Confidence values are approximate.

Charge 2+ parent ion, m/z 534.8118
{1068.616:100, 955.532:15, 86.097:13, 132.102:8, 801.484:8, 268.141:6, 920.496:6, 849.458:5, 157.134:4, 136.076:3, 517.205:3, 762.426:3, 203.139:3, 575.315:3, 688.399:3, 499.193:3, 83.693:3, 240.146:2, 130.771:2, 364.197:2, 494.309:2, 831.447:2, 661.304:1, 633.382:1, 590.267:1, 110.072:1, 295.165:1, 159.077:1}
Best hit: [Gln->pyro-Glu]-QRLIRESAL
Conf.: 0.99
Also possible: n/a
Formula: C46H81N15O14 | Mass error: +0.3 ppm | Matched intensity: 81% | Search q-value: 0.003 | Measured neutral mass: 1067.609 Da
Assignments:
ion	m/z
imm L/I	86.097
y1	132.102
y2	203.139
a2	240.146
b2	268.141
b3-NH3	364.197
b4	494.309
y5	575.315
b5-NH3	633.382
y6	688.399
b6-NH3	762.426
y7	801.484
b7-NH3	849.458
b8-NH3	920.496
parent	1068.616

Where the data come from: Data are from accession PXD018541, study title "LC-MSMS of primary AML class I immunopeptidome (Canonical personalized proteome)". Taxon: Homo sapiens. The sample: material: leukemic blasts; clinical group: acute myeloid leukemia; extract: MHC class I peptides. No protease was used to prepare these peptides. MS/MS acquired on Q Exactive HF.